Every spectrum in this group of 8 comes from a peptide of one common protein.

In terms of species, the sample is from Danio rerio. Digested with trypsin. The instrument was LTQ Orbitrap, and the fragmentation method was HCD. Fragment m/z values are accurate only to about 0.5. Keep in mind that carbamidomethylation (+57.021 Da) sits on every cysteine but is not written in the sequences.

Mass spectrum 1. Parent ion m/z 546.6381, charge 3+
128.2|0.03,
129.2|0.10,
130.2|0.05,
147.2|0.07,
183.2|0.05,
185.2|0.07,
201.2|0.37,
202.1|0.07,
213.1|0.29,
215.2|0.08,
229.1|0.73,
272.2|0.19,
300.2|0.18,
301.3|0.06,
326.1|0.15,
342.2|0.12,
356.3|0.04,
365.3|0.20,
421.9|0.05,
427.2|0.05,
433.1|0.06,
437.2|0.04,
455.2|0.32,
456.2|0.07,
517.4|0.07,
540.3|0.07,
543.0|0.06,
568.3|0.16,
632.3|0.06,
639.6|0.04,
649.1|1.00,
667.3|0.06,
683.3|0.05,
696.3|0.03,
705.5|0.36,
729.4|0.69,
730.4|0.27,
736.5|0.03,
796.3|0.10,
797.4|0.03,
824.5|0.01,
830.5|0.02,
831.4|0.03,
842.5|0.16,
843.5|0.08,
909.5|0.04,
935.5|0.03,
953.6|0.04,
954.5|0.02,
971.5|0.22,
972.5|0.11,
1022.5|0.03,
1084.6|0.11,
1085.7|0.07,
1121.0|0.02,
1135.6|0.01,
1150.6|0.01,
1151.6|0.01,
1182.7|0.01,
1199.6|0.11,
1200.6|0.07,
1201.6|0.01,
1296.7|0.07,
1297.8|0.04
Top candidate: VEIPDIELPDELKK - 99%
Ion assignments: 649.1 (y11++), 229.1 (b2+), 729.4 (y6+), 201.2 (a2+), 705.5 (y12++), 455.2 (b8++), 730.4 (y6+ 13C), 971.5 (y8+), 365.3 (y6++), 842.5 (y7+), 342.2 (b3+), 1199.6 (y10+), 1084.6 (y9+), 972.5 (y8+ 13C), 796.3 (b7+), 129.2 (y1-H2O+ or y2-H2O++), 843.5 (y7+ 13C), 1200.6 (y10+ 13C), 147.2 (y1+), 517.4 (y4+), 1085.7 (y9+ 13C), 1296.7 (y11+), 543.0 (y9++), 632.3 (y5+), 667.3 (b6+), 421.9 (y7++), 1297.8 (y11+ 13C), 953.6 (y8-H2O+), 909.5 (b8+), 696.3 (y12-H2O++), 797.4 (b7+ 13C), 954.5 (y8-H2O+ 13C)

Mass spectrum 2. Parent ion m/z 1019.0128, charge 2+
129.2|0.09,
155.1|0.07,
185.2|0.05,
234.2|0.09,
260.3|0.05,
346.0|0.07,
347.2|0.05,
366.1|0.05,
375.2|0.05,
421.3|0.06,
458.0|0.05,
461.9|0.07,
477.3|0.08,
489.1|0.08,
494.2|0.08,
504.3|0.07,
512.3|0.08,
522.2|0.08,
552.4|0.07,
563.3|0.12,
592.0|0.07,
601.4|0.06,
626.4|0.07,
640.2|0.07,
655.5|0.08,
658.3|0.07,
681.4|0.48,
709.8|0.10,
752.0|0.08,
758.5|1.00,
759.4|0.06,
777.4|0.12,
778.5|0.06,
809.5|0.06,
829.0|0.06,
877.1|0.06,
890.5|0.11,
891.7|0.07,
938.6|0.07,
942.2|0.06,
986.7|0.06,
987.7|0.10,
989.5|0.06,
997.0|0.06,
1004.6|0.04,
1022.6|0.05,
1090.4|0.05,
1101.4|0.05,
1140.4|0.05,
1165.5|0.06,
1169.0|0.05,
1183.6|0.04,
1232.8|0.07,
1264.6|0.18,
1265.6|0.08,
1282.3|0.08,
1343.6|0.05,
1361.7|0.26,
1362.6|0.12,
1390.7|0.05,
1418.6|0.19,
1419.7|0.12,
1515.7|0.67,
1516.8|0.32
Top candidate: DTFGTPGPPYNLTITEVSK - 99%
Ion assignments: 758.5 (y14++), 1515.7 (y14+), 681.4 (y12++), 1516.8 (y14+ 13C), 1361.7 (y12+), 1418.6 (y13+), 1264.6 (y11+), 1419.7 (y13+ 13C), 777.4 (y7+), 563.3 (y5+), 1362.6 (y12+ 13C), 890.5 (y8+), 709.8 (y13++), 234.2 (y2+), 494.2 (a5+), 1265.6 (y11+ 13C), 522.2 (b5+), 346.0 (b3-H2O+), 504.3 (b5-H2O+), 601.4 (b6-H2O+), 778.5 (y7+ 13C), 421.3 (b4+), 1343.6 (b13-H2O+), 1004.6 (y9+)

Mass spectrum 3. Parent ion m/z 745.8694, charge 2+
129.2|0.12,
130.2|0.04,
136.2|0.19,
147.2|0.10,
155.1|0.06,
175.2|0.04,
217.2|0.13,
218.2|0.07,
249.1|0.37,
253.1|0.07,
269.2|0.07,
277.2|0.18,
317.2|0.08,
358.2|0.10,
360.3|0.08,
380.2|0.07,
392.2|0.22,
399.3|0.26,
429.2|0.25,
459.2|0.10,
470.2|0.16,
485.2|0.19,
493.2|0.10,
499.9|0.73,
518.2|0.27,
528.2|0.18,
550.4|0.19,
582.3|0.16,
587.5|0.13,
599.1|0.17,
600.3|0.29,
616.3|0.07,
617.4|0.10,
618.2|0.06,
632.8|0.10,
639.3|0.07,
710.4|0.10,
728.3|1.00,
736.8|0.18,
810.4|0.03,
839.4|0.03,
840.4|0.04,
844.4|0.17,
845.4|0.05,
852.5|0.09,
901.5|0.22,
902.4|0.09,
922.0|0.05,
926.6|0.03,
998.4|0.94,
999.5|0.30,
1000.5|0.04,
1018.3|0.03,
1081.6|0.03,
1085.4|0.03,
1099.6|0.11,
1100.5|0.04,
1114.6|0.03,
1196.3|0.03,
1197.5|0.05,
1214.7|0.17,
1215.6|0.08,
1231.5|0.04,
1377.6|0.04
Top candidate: IYDTPGPCGAVNVK - 99%
Ion assignments: 998.4 (y10+), 499.9 (y10++), 249.1 (a2+), 999.5 (y10+ 13C), 392.2 (b3+), 901.5 (y9+), 136.2 (immonium Y), 550.4 (y11++), 277.2 (b2+), 736.8 (p-H2O++), 844.4 (y8+), 1214.7 (y12+), 587.5 (y6+), 129.2 (y1-H2O+), 1099.6 (y11+), 493.2 (b4+), 459.2 (y4+), 147.2 (y1+), 902.4 (y9+ 13C), 360.3 (y3+), 1215.6 (y12+ 13C), 1197.5 (y12-NH3+), 845.4 (y8+ 13C), 1100.5 (y11+ 13C), 1377.6 (y13+), 1081.6 (y11-H2O+)

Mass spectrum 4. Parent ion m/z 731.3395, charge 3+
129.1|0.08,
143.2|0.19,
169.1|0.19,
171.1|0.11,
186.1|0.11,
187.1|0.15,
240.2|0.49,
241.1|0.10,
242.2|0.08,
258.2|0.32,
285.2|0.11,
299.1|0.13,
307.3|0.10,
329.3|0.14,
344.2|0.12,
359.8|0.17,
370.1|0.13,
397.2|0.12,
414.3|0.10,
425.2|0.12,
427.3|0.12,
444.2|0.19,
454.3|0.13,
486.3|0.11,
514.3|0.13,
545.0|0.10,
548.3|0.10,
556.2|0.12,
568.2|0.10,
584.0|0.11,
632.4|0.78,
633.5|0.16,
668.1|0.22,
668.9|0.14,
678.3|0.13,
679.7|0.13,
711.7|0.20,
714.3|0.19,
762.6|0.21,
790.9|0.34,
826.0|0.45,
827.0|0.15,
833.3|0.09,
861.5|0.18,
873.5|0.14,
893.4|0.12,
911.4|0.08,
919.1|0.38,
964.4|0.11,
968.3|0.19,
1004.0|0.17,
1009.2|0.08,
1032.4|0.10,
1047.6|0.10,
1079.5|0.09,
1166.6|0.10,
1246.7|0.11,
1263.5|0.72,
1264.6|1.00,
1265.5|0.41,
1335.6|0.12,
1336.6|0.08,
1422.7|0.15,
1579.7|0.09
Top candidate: VSAVNAAGTSAPSDASQYAHCK - 99%
Ion assignments: 632.4 (y11++), 1263.5 (y11+), 240.2 (b3-H2O+), 826.0 (y16++), 258.2 (b3+), 668.1 (y12++), 711.7 (y13++), 968.3 (y19++), 444.2 (y3+), 169.1 (b2-H2O+), 861.5 (y17++), 187.1 (b2+), 454.3 (b5-NH3+), 678.3 (y5+), 893.4 (y7+), 584.0 (y10++), 964.4 (y8+), 307.3 (y2+), 548.3 (b13-H2O++), 1166.6 (y10+), 1079.5 (y9+), 1579.7 (y15+), 911.4 (b11-H2O+), 129.1 (y1-H2O+)

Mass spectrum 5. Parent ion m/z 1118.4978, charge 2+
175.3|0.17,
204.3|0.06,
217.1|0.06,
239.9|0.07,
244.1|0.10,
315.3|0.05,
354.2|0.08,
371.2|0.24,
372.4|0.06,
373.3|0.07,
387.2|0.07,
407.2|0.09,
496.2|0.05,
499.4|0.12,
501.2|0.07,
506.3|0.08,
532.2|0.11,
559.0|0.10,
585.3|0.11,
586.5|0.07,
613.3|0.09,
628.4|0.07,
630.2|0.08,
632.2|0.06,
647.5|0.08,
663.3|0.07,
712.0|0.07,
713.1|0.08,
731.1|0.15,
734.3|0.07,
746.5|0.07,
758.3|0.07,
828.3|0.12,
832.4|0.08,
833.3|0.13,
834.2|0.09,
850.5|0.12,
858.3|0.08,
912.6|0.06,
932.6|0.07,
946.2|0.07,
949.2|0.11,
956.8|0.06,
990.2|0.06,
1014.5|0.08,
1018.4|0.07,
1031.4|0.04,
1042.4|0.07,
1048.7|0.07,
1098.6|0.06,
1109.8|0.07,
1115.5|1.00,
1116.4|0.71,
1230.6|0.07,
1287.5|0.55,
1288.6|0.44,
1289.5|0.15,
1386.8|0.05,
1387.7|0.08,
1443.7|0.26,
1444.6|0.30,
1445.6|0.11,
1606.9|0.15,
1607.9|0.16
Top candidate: VSAENEYGVGDPCETEQPVR - 99%
Ion assignments: 1115.5 (y9+), 1116.4 (y9+ 13C), 1287.5 (y11+), 1288.6 (y11+ 13C), 1443.7 (y13+), 371.2 (y3+), 175.3 (y1+), 1607.9 (y14+ 13C), 1606.9 (y14+), 833.3 (b8-NH3+), 499.4 (y4+), 850.5 (b8+), 949.2 (b9+), 613.3 (b6-NH3+), 834.2 (b8-NH3+ 13C), 858.3 (y7+), 832.4 (b8-H2O+), 630.2 (b6+), 354.2 (y3-NH3+), 932.6 (b9-NH3+), 1018.4 (y8+), 501.2 (b5+), 387.2 (b4+), 1230.6 (y10+), 628.4 (y5+), 990.2 (y17++), 1098.6 (y9-NH3+), 372.4 (y3+ 13C), 1386.8 (y12+)

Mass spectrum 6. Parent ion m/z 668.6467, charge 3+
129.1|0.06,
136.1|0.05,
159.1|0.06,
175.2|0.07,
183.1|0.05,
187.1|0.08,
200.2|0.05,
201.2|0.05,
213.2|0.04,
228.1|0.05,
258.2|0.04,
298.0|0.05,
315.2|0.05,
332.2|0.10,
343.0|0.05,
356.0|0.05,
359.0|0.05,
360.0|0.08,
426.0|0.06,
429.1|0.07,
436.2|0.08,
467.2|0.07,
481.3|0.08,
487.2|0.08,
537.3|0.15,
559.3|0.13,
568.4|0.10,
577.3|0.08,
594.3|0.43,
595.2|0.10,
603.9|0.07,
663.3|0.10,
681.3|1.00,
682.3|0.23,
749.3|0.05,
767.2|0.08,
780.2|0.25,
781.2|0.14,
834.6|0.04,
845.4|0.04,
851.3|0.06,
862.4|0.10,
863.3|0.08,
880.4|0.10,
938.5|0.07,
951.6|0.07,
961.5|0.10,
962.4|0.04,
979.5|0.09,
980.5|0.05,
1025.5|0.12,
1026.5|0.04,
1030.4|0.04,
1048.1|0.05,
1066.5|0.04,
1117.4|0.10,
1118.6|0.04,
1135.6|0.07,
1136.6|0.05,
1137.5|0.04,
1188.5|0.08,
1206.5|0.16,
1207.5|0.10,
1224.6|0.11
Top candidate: EGEQWHLVSSAVSGTTCR - 98%
Ion assignments: 681.3 (y6+), 594.3 (y5+), 780.2 (y7+), 682.3 (y6+ 13C), 1206.5 (b11-H2O+), 537.3 (y4+), 781.2 (y7+ 13C), 1025.5 (y10+), 1224.6 (b11+), 568.4 (b10-H2O++), 1207.5 (b11-H2O+ 13C), 961.5 (b8-H2O+), 862.4 (b7-H2O+), 880.4 (b7+), 595.2 (y5+ 13C), 979.5 (b8+), 187.1 (b2+), 767.2 (b6+), 436.2 (y3+), 938.5 (y9+), 175.2 (y1+), 1135.6 (b10-H2O+), 851.3 (y8+), 980.5 (b8+ 13C), 749.3 (b6-H2O+), 1136.6 (b10-H2O+ 13C), 1026.5 (y10+ 13C), 1066.5 (b9+)

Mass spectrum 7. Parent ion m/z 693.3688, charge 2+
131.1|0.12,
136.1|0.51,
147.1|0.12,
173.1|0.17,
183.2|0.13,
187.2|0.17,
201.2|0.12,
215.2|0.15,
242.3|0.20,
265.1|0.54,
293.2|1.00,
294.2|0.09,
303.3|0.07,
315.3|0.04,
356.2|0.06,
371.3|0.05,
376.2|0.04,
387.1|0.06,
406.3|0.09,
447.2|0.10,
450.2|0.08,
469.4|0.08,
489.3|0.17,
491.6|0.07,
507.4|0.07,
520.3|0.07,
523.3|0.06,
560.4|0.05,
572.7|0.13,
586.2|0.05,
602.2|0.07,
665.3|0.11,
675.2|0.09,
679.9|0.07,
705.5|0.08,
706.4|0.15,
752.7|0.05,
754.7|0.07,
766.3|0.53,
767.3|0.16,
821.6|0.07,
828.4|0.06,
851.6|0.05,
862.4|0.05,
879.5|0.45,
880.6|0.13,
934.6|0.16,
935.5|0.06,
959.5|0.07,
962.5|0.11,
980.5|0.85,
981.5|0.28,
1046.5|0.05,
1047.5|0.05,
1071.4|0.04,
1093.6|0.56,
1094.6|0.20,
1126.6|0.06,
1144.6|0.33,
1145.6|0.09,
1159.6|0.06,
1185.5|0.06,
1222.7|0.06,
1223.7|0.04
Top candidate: YEITLTNTFGVK - 99%
Ion assignments: 293.2 (b2+), 980.5 (y9+), 1093.6 (y10+), 265.1 (a2+), 766.3 (y7+), 879.5 (y8+), 981.5 (y9+ 13C), 1094.6 (y10+ 13C), 489.3 (b4-H2O+), 767.3 (y7+ 13C), 880.6 (y8+ 13C), 147.1 (y1+), 962.5 (y9-H2O+), 665.3 (y6+), 406.3 (b3+), 450.2 (y4+), 303.3 (y3+), 602.2 (b5-H2O+), 862.4 (y8-NH3+)

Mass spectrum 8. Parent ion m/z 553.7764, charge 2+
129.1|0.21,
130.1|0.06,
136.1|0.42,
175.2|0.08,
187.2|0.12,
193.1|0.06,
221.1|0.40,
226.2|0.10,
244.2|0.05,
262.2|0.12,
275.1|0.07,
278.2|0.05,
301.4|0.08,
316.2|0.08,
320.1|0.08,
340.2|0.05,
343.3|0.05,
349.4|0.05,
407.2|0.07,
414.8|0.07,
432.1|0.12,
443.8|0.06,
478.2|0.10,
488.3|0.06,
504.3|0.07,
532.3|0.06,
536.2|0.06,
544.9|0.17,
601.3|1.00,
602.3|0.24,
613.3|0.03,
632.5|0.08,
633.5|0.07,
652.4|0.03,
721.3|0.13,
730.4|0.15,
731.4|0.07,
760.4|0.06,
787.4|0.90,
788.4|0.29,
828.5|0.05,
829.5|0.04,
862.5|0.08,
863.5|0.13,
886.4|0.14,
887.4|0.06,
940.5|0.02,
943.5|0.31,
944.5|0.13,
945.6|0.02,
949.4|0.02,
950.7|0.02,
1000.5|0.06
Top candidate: YGVGEPLESR - 99%
Ion assignments: 601.3 (y5+), 787.4 (y7+), 221.1 (b2+), 943.5 (y9+), 788.4 (y7+ 13C), 602.3 (y5+ 13C), 544.9 (p-H2O++), 730.4 (y6+), 886.4 (y8+), 944.5 (y9+ 13C), 262.2 (y2+), 478.2 (a5+), 301.4 (y5++), 320.1 (b3+), 175.2 (y1+), 504.3 (y4+), 731.4 (y6+ 13C), 193.1 (a2+), 887.4 (y8+ 13C), 488.3 (b5-H2O+), 443.8 (y8++), 244.2 (y2-H2O+)

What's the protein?
Titin isoform X1 (ttn.2, A0AC58GHF7).